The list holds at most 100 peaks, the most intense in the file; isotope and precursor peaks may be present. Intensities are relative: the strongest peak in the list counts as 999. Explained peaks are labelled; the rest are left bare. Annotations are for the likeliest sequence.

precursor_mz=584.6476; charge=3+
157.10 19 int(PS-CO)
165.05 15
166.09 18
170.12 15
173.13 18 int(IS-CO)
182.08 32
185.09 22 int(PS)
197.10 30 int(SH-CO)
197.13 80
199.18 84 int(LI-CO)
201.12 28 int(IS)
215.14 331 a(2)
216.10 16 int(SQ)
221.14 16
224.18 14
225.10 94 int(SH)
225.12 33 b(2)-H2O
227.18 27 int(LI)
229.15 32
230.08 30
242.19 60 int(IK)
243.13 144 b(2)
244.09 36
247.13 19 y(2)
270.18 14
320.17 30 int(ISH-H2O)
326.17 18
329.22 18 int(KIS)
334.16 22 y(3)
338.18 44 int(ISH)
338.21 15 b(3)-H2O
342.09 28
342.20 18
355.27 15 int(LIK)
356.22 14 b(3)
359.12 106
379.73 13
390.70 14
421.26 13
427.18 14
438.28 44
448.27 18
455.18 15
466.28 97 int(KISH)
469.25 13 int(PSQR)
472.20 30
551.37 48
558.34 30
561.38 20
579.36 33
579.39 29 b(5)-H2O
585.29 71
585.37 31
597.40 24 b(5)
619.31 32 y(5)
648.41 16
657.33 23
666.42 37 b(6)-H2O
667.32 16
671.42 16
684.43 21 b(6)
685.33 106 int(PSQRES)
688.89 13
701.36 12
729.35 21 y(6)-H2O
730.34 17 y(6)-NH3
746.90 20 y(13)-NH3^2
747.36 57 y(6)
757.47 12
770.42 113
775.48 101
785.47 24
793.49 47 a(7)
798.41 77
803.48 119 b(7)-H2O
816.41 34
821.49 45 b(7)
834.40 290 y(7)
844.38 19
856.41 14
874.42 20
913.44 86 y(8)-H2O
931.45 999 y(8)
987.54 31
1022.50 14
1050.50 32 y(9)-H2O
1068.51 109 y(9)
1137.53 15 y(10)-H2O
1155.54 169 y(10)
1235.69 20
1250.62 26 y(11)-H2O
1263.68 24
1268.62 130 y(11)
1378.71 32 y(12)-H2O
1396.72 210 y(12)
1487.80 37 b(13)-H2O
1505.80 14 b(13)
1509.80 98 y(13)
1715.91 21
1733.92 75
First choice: ELIKISHPSQRESLD (prob. 99%)
PTMs: none; Monoisotopic mass: 1750.9214 Da; Error: -0.2 ppm; Matched intensity: 72%; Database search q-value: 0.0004; Protein match: Acetyl-CoA hydrolase (acer-1, Q18599); Neutral mass: 1750.921 Da; Residues whose order the peaks leave open: E1-L2, R11-E12, L14-D15

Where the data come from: The material is from Caenorhabditis elegans. Sample conditions: strain: syp-4::ha(ie29); gfp::cosa-1(meIs8); genotype: HA-tagged SYP-4, GFP-tagged COSA-1; material: meiotic nuclei from germline; time: young adult (48 hours after L1); medium: peptone-enriched nematode growth medium with E. coli OP50; treatment: bait: anti-HA antibody (SYP-4::HA); extract: anti-HA immunoprecipitation, in-gel digestion. Peptides were produced with chymotrypsin as the protease.